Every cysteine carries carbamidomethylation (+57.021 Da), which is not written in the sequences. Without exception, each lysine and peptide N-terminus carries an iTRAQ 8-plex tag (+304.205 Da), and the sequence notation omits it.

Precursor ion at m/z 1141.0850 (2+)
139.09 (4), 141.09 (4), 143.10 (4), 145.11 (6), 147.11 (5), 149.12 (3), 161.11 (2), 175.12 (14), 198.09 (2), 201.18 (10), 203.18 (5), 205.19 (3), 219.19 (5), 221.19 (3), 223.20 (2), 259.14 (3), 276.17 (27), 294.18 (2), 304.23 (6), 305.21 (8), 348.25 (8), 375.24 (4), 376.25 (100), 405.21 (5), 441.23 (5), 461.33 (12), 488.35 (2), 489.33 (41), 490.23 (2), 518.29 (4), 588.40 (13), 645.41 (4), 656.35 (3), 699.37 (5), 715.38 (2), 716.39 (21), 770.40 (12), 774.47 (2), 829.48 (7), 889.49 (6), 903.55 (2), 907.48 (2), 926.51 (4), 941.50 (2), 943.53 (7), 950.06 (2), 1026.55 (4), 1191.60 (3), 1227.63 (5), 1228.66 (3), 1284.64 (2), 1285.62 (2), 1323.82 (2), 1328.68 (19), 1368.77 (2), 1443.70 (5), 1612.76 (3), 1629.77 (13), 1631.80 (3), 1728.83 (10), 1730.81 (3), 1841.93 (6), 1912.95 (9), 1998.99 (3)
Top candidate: AIVGEDTSNM(ox)NLPTLETR
Probability correct: 99%
Theoretical neutral mass: 2280.1574 Da | Mass error: -0.9 ppm | Organism: Phaeodactylum tricornutum | Residues the ladder does not order: T7-N9, P13-T14
Assignments: [(175.12, "y1+ +R"), (276.17, "y2+ +T"), (405.21, "y3+ +E"), (518.29, "y4+ +L"), (716.39, "y6+ +PT"), (829.48, "y7+ +L"), (943.53, "y8+ +N"), (376.25, "b1+ +A"), (489.33, "b2+ +I"), (588.40, "b3+ +V"), (645.41, "b4+ +G"), (774.47, "b5+ +E"), (889.49, "b6+ +D"), (1191.60, "b9+ +TSN"), (259.14, "y2-NH3+"), (699.37, "y6-NH3+"), (926.51, "y8-NH3+"), (1026.55, "y9-CH4SO+"), (1227.63, "y11-CH4SO+"), (1328.68, "y12-CH4SO+"), (1443.70, "y13-CH4SO+"), (1629.77, "y15-CH4SO+"), (1728.83, "y16-CH4SO+"), (1841.93, "y17-CH4SO+"), (348.25, "a1+"), (461.33, "a2+"), (441.23, "int(PTLE)"), (305.21, "whole tag")]

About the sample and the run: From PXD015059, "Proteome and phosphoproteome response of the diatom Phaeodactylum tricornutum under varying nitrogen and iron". Source species: Phaeodactylum tricornutum. Experimental condition: material: cells. Peptides were generated by digestion with trypsin. Tandem mass spectra were obtained on LTQ Orbitrap Velos.